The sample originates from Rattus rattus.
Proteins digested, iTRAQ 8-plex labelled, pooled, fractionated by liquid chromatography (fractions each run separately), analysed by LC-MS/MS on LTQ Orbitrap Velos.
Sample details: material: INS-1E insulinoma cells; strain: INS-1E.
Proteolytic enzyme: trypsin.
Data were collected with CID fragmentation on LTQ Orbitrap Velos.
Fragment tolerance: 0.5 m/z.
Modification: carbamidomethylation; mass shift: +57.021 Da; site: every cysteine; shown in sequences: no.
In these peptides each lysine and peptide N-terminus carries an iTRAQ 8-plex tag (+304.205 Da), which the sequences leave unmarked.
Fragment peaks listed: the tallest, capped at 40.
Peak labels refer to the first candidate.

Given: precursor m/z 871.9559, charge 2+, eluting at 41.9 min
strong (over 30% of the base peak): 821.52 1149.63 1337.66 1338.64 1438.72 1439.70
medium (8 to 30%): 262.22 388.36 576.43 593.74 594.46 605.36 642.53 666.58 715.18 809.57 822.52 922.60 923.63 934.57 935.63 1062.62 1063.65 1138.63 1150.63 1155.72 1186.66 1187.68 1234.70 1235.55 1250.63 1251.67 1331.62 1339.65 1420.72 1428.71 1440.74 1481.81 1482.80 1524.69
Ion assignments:
262.22: y2
605.36: y5
821.52: y7
934.57: y8
1062.62: y10
1149.63: y11
1250.63: y12
1337.66: y13
594.46: b3
809.57: b6
922.60: b7
1138.63: b9
1251.67: b10
1481.81: b12
576.43: b3-H2O
822.52: y7+i
923.63: b7+i
935.63: y8+i
1063.65: y10+i
1150.63: y11+i
1338.64: y13+i
1482.80: b12+i
Proposed sequence: TSTSGAISELTESR, 99%
Modifications: only the fixed ones; Elemental formula: C64[13C]7H123N20[15N]O29; Monoisotopic mass: 1741.9001 Da; Error: -1.6 ppm; Matched intensity: 55%; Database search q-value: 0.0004; Residues the ladder does not order: G5-A6, S8-E9, T11-E12, S13-R14